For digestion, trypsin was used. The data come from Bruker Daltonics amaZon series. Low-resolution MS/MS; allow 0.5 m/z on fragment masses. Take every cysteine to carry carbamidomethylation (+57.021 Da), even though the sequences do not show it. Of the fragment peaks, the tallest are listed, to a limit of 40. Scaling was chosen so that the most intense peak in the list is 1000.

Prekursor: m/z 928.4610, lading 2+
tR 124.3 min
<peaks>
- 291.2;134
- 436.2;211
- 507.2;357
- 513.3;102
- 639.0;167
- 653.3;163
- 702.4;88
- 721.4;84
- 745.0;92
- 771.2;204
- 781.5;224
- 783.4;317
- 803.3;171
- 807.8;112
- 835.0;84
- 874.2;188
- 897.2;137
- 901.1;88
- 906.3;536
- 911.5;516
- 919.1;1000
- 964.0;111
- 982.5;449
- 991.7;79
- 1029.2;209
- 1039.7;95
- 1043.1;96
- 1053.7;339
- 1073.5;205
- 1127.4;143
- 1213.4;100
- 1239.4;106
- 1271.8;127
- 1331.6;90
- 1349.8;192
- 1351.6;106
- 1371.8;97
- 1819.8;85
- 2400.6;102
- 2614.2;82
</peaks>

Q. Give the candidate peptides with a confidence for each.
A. LEVNEAFAAQYLACEK
Estimated confidence: very high, 99%

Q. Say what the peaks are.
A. 919.1: p-H2O++ | 911.5: y7 | 982.5: y8 | 507.2: y4 | 1053.7: y9 | 783.4: y6 | 436.2: y3 | 1073.5: b10 | 1349.8: b12 | 874.2: b8 | 803.3: b7 | 1271.8: y11 | 807.8: y14++ | 1331.6: b12-H2O

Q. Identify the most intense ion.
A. m/z 919.1 corresponds to p-H2O++, i.e. the whole peptide after loss of water.

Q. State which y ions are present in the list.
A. y3, y4, y6, y7, y8, y9, y11 and y14.